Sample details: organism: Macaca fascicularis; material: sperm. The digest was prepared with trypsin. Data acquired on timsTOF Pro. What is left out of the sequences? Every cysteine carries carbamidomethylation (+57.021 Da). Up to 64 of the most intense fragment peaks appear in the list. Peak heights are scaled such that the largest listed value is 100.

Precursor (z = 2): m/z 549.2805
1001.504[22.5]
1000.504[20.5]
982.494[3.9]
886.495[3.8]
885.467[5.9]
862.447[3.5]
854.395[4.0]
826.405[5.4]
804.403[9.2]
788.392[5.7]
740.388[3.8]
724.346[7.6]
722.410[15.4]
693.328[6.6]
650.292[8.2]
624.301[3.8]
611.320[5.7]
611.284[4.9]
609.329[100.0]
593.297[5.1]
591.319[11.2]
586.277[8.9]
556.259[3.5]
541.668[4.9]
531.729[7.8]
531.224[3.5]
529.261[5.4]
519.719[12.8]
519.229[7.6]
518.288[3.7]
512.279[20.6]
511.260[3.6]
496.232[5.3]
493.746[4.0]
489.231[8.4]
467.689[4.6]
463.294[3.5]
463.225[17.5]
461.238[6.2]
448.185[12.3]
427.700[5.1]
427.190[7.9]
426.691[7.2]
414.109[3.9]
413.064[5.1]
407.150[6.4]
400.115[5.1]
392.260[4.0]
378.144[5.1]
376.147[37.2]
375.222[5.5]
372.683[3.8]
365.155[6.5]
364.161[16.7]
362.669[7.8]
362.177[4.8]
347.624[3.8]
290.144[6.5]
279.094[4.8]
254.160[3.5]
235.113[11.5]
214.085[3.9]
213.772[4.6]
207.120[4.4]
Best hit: PDYIPHEVK - 99%
Modifications: none
Molecular formula: C51H76N12O15
Calculated monoisotopic mass: 1096.5553 Da
Precursor error: -8.1 ppm
Backbone bonds with an ion: 7 of 8
Precursor neutral mass: 1096.546 Da
Peptide ends: one end was not made by the enzyme
Residues the ladder does not order: V8-K9
Peaks accounted for:
- 375.222: y3
- 512.279: y4
- 609.329: y5
- 722.410: y6
- 885.467: y7
- 1000.504: y8
- 376.147: b3
- 489.231: b4
- 586.277: b5
- 362.177: b6^2
- 426.691: b7^2
- 591.319: y5-H2O
- 982.494: y8-H2O
- 461.238: a4
- 279.094: int. DY
- 364.161: int. PHE
- 463.225: int. PHEV
- 511.260: int. YIPH
- 1001.504: y8 13C